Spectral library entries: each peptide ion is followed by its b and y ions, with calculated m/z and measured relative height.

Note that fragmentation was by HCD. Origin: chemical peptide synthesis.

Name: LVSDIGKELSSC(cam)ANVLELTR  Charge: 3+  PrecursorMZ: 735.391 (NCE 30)
175.1190|11% (y1)
213.1598|68% (b2)
276.1666|12% (y2)
300.1918|7% (b3)
389.2507|20% (y3)
415.2187|17% (b4)
518.2933|42% (y4)
521.7926|3% (b10++)
528.3028|9% (b5)
538.2819|2% (y9++)
581.7979|2% (y10++)
585.3243|2% (b6)
625.3139|2% (y11++)
631.3774|100% (y5)
645.3239|2% (b12++)
680.8425|2% (b13++)
713.4192|3% (b7)
730.4457|24% (y6)
737.8640|5% (b14++)
787.3981|13% (b15++)
810.4247|7% (y14++)
838.9354|23% (y15++)
842.4618|9% (b8)
844.4887|42% (y7)
895.4775|15% (y16++)
915.5258|32% (y8)
952.9910|5% (y17++)
955.5459|10% (b9)
996.5070|85% (y18++)
1042.5779|5% (b10)
1046.0411|7% (y19++)
1075.5564|10% (y9)
1129.6100|4% (b11)
1162.5885|11% (y10)
1249.6205|17% (y11)
1362.7046|11% (y12)
1474.7206|4% (b14)
1491.7472|8% (y13)

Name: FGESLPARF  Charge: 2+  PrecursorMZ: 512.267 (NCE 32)
166.0863|1% (y1)
205.0972|28% (b2)
245.6423|7% (y4++)
302.1843|1% (y5++)
322.1874|2% (y2)
334.1397|10% (b3)
393.2245|4% (y3)
421.1718|4% (b4)
429.7271|1% (b8++)
490.2773|100% (y4)
534.2559|1% (b5)
603.3613|18% (y5)
690.3933|53% (y6)
819.4359|22% (y7)
858.4468|5% (b8)
876.4574|49% (y8)

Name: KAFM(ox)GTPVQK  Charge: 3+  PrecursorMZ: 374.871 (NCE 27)
138.0893|7% (y2++)
147.1128|33% (y1)
200.1394|3% (b2)
236.1499|26% (y4++)
247.6252|12% (b4++)
275.1714|19% (y2)
276.1360|4% (b5++)
326.6598|8% (b6++)
347.2078|15% (b3)
374.2398|23% (y3)
471.2926|100% (y4)
488.7497|4% (b9++)
494.2432|6% (b4)
551.2646|13% (b5)
572.3402|1% (y5)
629.3617|3% (y6)
652.3123|3% (b6)

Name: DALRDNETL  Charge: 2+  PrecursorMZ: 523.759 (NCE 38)
132.1019|59% (y1)
187.0713|23% (b2)
233.1496|40% (y2)
300.1554|3% (b3)
407.6881|5% (b7++)
456.2565|17% (b4)
571.2834|21% (b5)
685.3264|71% (b6)
747.3632|8% (y6)
814.3690|100% (b7)
860.4472|15% (y7)
915.4166|11% (b8)

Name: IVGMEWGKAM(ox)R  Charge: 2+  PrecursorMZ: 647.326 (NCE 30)
175.1190|15% (y1)
213.1598|28% (b2)
270.1812|38% (b3)
322.1544|4% (y2)
382.6972|10% (y6++)
393.1915|13% (y3)
447.2185|6% (y7++)
512.7388|9% (y8++)
530.2643|11% (b5)
541.2495|100% (y9++)
578.3079|38% (y5)
590.7837|73% (y10++)
764.3872|50% (y6)
893.4298|31% (y7)
901.4600|3% (b8)
1081.4917|93% (y9)

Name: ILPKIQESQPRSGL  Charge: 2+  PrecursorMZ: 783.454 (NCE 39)
132.1019|11% (y1)
189.1234|1% (y2)
227.1754|9% (b2)
276.1554|1% (y3)
432.2565|4% (y4)
452.3231|5% (b4)
529.3093|58% (y5)
565.4072|4% (b5)
621.8437|15% (y11++)
657.3679|12% (y6)
670.3701|21% (y12++)
744.3999|59% (y7)
873.4424|44% (y8)
1001.5010|97% (y9)
1114.5851|100% (y10)
1242.6801|20% (y11)
1339.7328|46% (y12)

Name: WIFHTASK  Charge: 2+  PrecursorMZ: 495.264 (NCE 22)
147.1128|5% (y1)
234.1448|3% (y2)
300.1707|29% (b2)
305.1819|2% (y3)
345.6821|4% (y6++)
402.2242|3% (y7++)
406.2296|6% (y4)
447.2391|3% (b3)
543.2885|11% (y5)
584.2980|3% (b4)
685.3456|1% (b5)
690.3569|100% (y6)
756.3828|2% (b6)
803.4410|12% (y7)
843.4148|4% (b7)

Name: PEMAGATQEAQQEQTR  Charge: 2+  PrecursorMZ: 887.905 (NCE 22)
175.1190|22% (y1)
227.1026|38% (b2)
276.1666|25% (y2)
358.1431|42% (b3)
404.2252|35% (y3)
429.1802|50% (b4)
486.2017|21% (b5)
533.2678|36% (y4)
557.2388|50% (b6)
658.2865|12% (b7)
661.3264|37% (y5)
774.8572|76% (y14++)
786.3451|31% (b8)
789.3849|47% (y6)
860.4221|72% (y7)
915.3876|35% (b9)
986.4247|12% (b10)
989.4647|57% (y8)
1114.4834|23% (b11)
1117.5232|62% (y9)
1218.5709|100% (y10)
1242.5419|21% (b12)
1289.6080|36% (y11)
1346.6295|89% (y12)
1371.5845|25% (b13)
1417.6666|43% (y13)
1548.7072|13% (y14)
1600.6908|10% (b15)

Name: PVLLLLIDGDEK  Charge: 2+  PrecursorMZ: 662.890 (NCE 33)
147.1128|11% (y1)
197.1284|100% (b2)
276.1554|16% (y2)
310.2125|84% (b3)
391.1823|4% (y3)
423.2966|43% (b4)
448.2038|36% (y4)
536.3807|16% (b5)
563.2308|24% (y5)
649.4647|6% (b6)
676.3148|36% (y6)
789.3989|51% (y7)
902.4829|64% (y8)
1015.5670|41% (y9)
1128.6511|56% (y10)
1227.7195|9% (y11)

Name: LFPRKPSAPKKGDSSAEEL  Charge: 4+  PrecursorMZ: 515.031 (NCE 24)
132.1019|30% (y1)
261.1598|5% (b2)
390.1871|1% (y3)
449.2689|1% (b8++)
474.9454|1% (b13+++)
503.9561|1% (b14+++)
514.3137|1% (b4)
532.9667|1% (b15+++)
556.6458|19% (b16+++)
561.8428|1% (b10++)
599.6549|68% (y17+++)
599.6600|68% (b17+++)
625.8903|1% (b11++)
642.6742|100% (b18+++)
648.6777|1% (y18+++)
711.9144|1% (b13++)
755.4304|1% (b14++)
798.9465|1% (b15++)
897.5305|1% (b8)
898.9787|2% (y17++)
898.9863|2% (b17++)

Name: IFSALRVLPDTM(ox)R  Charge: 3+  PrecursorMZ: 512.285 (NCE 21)
175.1190|1% (y1)
261.1598|16% (b2)
318.1445|5% (y5++)
344.7107|1% (b6++)
348.1918|1% (b3)
374.6866|1% (y6++)
394.2449|4% (b7++)
419.2289|1% (b4)
423.2020|2% (y3)
450.7869|3% (b8++)
502.2713|1% (y8++)
538.2290|1% (y4)
558.8134|3% (y9++)
594.3319|4% (y10++)
607.3506|1% (b11++)
635.2817|15% (y5)
637.8479|100% (y11++)
711.3821|28% (y12++)
748.3658|1% (y6)
787.4825|4% (b7)
847.4342|1% (y7)
900.5665|2% (b8)

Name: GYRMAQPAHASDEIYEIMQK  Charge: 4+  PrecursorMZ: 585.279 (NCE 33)
136.0755|83% (Y immonium)
147.1128|17% (y1)
275.1714|12% (y2)
406.2046|29% (y6++)
406.2119|29% (y3)
506.7427|24% (b9++)
519.2960|28% (y4)
542.2613|17% (b10++)
579.2708|4% (b5)
643.2908|48% (b12++)
648.3385|30% (y5)
707.3293|24% (b6)
707.8121|100% (b13++)
764.3541|20% (b14++)
811.4019|35% (y6)
875.4193|15% (b8)
910.4070|4% (b16++)
1012.4781|5% (b9)

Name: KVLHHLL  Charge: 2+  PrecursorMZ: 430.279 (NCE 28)
132.1019|100% (y1)
228.1707|29% (b2)
245.1860|26% (y2)
308.1899|23% (b5++)
364.7319|38% (b6++)
382.2449|65% (y3)
478.3136|13% (b4)
519.3038|22% (y4)
615.3726|24% (b5)
632.3879|42% (y5)
731.4563|33% (y6)

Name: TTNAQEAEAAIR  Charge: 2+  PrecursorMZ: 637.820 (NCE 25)
175.1190|20% (y1)
203.1026|52% (b2)
288.2030|17% (y2)
315.6821|1% (y6++)
317.1456|30% (b3)
359.2401|21% (y3)
388.1827|56% (b4)
430.2773|33% (y4)
444.2327|14% (y8++)
479.7513|5% (y9++)
516.2413|18% (b5)
536.7727|40% (y10++)
559.3198|38% (y5)
587.2966|12% (y11++)
630.3569|88% (y6)
645.2839|13% (b6)
716.3210|4% (b7)
759.3995|100% (y7)
845.3635|3% (b8)
887.4581|86% (y8)
916.4007|3% (b9)
958.4952|47% (y9)
987.4378|3% (b10)
1072.5382|46% (y10)
1100.5219|2% (b11)
1173.5858|1% (y11)